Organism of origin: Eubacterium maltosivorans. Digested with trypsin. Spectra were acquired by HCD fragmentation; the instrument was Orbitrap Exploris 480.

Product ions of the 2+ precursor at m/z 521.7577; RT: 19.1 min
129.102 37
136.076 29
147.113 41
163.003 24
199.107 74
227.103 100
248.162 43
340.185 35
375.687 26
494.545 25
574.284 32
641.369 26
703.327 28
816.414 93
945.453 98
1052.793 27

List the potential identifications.
1. PEIEYYTK	0.99

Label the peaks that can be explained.
227.10	b2
945.45	y7
816.41	y6
199.11	a2
248.16	y2
147.11	y1
129.10	y1-H2O
340.19	b3
574.28	y4
136.08	immonium Y
703.33	y5

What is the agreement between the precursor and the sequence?
Theory gives m/z 521.7582; the error is then -1.0 ppm.

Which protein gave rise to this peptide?
Threonine--tRNA ligase (thrS, A0A4P9C758), residues 131 to 138.

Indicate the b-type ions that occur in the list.
b2 and b3.

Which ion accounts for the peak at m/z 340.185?
For m/z 340.185, the assignment is b3: the first 3 residues (PEI), charge 1+.